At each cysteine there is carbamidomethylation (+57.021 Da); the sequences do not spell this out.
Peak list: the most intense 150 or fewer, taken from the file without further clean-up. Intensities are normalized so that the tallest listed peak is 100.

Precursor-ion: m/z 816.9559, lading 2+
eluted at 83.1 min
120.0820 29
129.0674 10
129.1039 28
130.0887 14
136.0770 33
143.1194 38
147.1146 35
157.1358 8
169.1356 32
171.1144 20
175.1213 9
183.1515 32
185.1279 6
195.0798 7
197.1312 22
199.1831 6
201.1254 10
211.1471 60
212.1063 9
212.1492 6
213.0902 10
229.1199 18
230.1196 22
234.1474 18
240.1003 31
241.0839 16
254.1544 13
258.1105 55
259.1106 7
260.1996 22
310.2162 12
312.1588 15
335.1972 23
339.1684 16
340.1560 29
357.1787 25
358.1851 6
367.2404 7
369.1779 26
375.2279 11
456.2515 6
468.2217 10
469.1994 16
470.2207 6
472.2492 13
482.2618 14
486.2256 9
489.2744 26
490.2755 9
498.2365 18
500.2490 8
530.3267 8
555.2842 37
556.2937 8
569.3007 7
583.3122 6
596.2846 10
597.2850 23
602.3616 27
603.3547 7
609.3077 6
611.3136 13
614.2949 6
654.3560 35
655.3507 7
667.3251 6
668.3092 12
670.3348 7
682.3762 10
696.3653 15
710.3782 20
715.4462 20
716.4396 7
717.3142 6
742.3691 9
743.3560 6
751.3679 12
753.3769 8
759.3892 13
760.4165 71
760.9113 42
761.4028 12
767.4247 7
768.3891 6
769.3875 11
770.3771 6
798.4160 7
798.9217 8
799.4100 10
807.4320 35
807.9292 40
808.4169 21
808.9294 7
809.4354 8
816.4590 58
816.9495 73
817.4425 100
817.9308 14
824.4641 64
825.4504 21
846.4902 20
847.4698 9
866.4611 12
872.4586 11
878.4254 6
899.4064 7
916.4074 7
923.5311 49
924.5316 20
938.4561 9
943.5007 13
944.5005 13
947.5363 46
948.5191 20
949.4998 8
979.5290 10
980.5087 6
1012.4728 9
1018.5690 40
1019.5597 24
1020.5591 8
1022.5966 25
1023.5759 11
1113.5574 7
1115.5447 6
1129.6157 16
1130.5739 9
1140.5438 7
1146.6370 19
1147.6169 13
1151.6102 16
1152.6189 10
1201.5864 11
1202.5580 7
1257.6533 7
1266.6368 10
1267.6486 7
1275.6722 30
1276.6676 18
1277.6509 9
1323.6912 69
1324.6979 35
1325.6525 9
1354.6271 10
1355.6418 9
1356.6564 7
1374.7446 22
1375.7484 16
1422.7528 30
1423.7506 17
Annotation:
147.1146 y1 +K
234.1474 y2 +S
335.1972 y3 +T
555.2842 y5 +GY
654.3560 y6 +V
767.4247 y7 +I
824.4641 y8 +G
923.5311 y9 +V
1022.5966 y10 +V
1151.6102 y11 +E
1266.6368 y12 +D
1323.6912 y13 +G
1422.7528 y14 +V
760.4165 y15++ +P
211.1471 b2 +LP
310.2162 b3 +V
367.2404 b4 +G
482.2618 b5 +D
611.3136 b6 +E
710.3782 b7 +V
809.4354 b8 +V
866.4611 b9 +G
979.5290 b10 +I
129.1039 y1-H2O
130.0887 y1-NH3
807.4320 y8-NH3
183.1515 a2
583.3122 a6
807.9292 parent-H2O++
808.4169 parent-NH3++
816.9495 parent++
254.1544 int. PVG
369.1779 int. PVGD
136.0770 Imm-Y
212.1492 b2 iso1
760.9113 y15++ iso1
924.5316 y9 iso1
1152.6189 y11 iso1
1267.6486 y12 iso1
1324.6979 y13 iso1
1423.7506 y14 iso1
Call: LPVGDEVVGIVGYTSK (0.99)
Mods: none; Elemental formula: C74H121N17O24; Calculated monoisotopic mass: 1631.8770 Da; Mass error: +12.4 ppm; Share of listed intensity explained: 41%; Backbone bonds with an ion: 14 of 15; Protein match: 5'-nucleotidase (NT5E, P21589); Protein positions: 164-179; Neutral mass: 1631.897 Da

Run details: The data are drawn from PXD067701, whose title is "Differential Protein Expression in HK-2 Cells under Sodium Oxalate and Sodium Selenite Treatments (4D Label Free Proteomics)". The sample under study is from Homo sapiens. Sample details: strain: HK-2; material: cells; treatment: sodium oxalate. Protease used: trypsin. Which instrument and fragmentation? Q Exactive and HCD.